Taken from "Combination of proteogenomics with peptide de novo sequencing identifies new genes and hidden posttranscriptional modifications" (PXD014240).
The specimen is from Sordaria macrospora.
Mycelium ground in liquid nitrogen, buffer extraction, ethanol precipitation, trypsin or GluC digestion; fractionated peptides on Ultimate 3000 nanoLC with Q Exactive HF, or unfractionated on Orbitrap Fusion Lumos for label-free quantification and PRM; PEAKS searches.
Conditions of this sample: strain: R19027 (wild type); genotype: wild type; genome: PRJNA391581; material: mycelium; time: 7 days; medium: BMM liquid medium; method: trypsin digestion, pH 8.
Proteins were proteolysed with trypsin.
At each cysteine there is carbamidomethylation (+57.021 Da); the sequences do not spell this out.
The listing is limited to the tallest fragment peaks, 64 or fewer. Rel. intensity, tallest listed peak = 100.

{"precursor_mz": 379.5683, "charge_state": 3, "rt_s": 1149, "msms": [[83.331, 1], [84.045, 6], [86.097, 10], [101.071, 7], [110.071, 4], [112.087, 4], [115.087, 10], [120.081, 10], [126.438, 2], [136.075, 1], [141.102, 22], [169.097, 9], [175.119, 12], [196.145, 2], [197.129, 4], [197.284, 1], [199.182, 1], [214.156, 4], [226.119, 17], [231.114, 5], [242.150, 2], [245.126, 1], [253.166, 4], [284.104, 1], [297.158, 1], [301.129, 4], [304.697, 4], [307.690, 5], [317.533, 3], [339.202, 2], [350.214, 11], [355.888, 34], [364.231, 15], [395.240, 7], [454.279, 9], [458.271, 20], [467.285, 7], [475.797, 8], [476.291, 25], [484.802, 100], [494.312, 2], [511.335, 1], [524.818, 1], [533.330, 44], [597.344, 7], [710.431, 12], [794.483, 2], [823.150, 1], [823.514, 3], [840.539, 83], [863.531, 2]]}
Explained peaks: 175.119 is y1 | 458.271 is y4 | 307.690 is y5(2+) | 364.231 is y6(2+) | 840.539 is y7 | 484.802 is y8(2+) | 533.330 is y9(2+) | 355.888 is y9(3+) | 169.097 is b2 | 297.158 is b3 | 245.126 is y2-NH3 | 597.344 is y5-NH3 | 710.431 is y6-NH3 | 823.514 is y7-NH3 | 475.797 is y8-H2O(2+) | 476.291 is y8-NH3(2+) | 524.818 is y9-NH3(2+) | 141.102 is a2 | 197.129 is internal PV | 214.156 is internal QI-CO | 226.119 is internal PQ | 242.150 is internal QI | 339.202 is internal PQI | 511.335 is internal QIIR | 84.045 is Q-NH3 immonium | 86.097 is L/I immonium | 101.071 is Q immonium | 112.087 is R-NH3 immonium
Ranking:
  APQIIRPVSR (99%)
Modifications: none | Chemical formula: C50H89N17O13 | Cleavages seen: 7 of 9 | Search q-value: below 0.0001 | Protein's organism: Sordaria macrospora | Stretches of unproven order: P7-S9